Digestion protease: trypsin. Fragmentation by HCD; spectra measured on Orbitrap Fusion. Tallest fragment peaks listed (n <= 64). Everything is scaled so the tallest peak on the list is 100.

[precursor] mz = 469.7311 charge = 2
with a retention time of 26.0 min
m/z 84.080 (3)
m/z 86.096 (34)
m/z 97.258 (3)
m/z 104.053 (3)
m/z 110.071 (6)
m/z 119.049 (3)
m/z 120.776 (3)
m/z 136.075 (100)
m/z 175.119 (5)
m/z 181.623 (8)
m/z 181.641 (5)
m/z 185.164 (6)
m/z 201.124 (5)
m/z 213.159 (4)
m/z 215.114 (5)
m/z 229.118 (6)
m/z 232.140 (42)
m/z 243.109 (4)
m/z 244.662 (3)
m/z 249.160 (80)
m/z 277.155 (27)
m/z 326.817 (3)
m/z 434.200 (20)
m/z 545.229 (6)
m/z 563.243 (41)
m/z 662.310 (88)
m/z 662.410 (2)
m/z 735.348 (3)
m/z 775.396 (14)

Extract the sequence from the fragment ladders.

With m/z 469.7311 and charge 2+, the precursor has a neutral mass of 937.448 Da.

Start at 19.018 (water plus a proton) and follow the y series from the C-terminus:
y1 175.119: +156.101 = R
y2 232.140: +57.021 = G
y4 434.200: +202.060 = maybe A + M, or C + V, or D + S; order not shown
y5 563.243: +129.043 = E
y6 662.310: +99.067 = V
y7 775.396: +113.086 = L/I
Intact peptide (MH+) less the final y ion: 163.06 = Y

These steps get as far as YLVE[202.060]GR, leaving the gaps open. Any L could be I.

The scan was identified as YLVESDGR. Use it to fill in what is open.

SD weighs 202.059, for the gap of 202.060.
Its calculated mass is 937.451 Da, and the precursor gives 937.448.

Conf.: 0.99
Fragment matches:
L/I immonium	86.10
Y immonium	136.08
y1	175.12
LV-CO internal	185.16
VE-CO internal	201.12
LV internal	213.16
y2-NH3	215.11
VE internal	229.12
y2	232.14
a2	249.16
b2	277.16
y4	434.20
y5-H2O	545.23
y5	563.24
y6	662.31
y7	775.40